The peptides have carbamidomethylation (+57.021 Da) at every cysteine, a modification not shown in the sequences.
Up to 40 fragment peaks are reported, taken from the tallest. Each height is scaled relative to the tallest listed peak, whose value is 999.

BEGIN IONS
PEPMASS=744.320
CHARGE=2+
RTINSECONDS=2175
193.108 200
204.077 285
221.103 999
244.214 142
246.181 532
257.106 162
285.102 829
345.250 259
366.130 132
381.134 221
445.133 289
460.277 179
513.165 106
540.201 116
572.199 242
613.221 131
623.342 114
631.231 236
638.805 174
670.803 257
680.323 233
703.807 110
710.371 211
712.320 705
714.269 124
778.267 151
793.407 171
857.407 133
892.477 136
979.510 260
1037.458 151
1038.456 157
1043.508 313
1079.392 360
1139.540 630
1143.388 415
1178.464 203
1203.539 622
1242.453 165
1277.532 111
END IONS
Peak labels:
246.181 → y2+ +VK
345.250 → y3+ +V
460.277 → y4+ +D
623.342 → y5+ +Y
710.371 → y6+ +S
857.407 → y7+ +M[+15.9949]
1043.508 → y9+ +SV
1203.539 → y10+ +C
670.803 → y11++ +H
285.102 → b2+ +M[+15.9949]H
445.133 → b3+ +C
631.231 → b5+ +SV
778.267 → b6+ +M[+15.9949]
1143.388 → b9+ +SYD
572.199 → b9++
1242.453 → b10+ +V
793.407 → y7-CH4SO+
892.477 → y8-CH4SO+
979.510 → y9-CH4SO+
1139.540 → y10-CH4SO+
638.805 → y11-CH4SO++
221.103 → b2-CH4SO+
381.134 → b3-CH4SO+
613.221 → b5-H2O+
714.269 → b6-CH4SO+
1079.392 → b9-CH4SO+
1178.464 → b10-CH4SO+
1277.532 → b11-CH4SO+
257.106 → a2+
712.320 → precursor-CH4SO++
366.130 → internal SYD
513.165 → internal M[+15.9949]SYD
Matches:
#1 M[+15.9949]HCSVM[+15.9949]SYDVVK (prob. 0.99)
Mods: oxidation on M1 and oxidation on M6 | Elemental formula: C61H98N16O21S3 | Calculated monoisotopic mass: 1486.6255 Da | Cleavages seen: 9 of 11 | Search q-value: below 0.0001 | Measured neutral mass: 1486.625 Da | Order not shown by the fragments: S4-V5, V11-K12

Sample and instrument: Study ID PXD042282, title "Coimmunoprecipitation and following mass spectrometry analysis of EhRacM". This one is from Entamoeba histolytica HM-1:IMSS. The digestion used trypsin. The data come from Orbitrap Fusion Lumos.